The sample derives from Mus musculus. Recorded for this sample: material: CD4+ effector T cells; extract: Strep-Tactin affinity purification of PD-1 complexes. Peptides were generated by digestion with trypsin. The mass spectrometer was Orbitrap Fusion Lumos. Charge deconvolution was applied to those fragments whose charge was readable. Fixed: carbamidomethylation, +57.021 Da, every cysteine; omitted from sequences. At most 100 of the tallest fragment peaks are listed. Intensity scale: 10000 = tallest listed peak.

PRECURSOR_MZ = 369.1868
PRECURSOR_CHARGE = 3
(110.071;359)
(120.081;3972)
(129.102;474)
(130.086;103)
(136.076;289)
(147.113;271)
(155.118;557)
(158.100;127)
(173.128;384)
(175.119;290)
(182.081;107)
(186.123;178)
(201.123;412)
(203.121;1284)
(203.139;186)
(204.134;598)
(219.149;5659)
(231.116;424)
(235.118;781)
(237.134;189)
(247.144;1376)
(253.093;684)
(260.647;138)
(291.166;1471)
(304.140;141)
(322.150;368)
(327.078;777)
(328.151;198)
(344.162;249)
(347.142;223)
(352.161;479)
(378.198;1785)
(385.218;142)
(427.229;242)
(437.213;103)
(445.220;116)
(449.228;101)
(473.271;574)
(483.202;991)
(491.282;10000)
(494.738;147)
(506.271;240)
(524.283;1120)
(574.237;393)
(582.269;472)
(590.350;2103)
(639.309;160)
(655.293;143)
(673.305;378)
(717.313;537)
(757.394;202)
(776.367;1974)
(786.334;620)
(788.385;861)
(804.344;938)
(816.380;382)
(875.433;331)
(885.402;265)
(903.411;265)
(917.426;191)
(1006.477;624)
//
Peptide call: VMVHDPHSLA
P(correct): 99%
Other possibilities: -
Molecular formula: C48H76N14O14S | Calculated monoisotopic mass: 1104.5386 Da | Mass error: -0.0 ppm | Explained intensity: 19% | Order not shown by the fragments: L9-A10
Ions assigned:
  110.071 imm(H)
  203.121 a(2)
  203.139 y(2)
  231.116 b(2)
  427.229 y(4)
  449.228 b(4)-H2O
  494.738 y(9)-H2O 2+
  506.271 y(5)-H2O
  524.283 y(5)
  582.269 b(5)
  639.309 y(6)
  776.367 y(7)
  788.385 a(7)
  816.380 b(7)
  875.433 y(8)
  885.402 b(8)-H2O
  903.411 b(8)
  1006.477 y(9)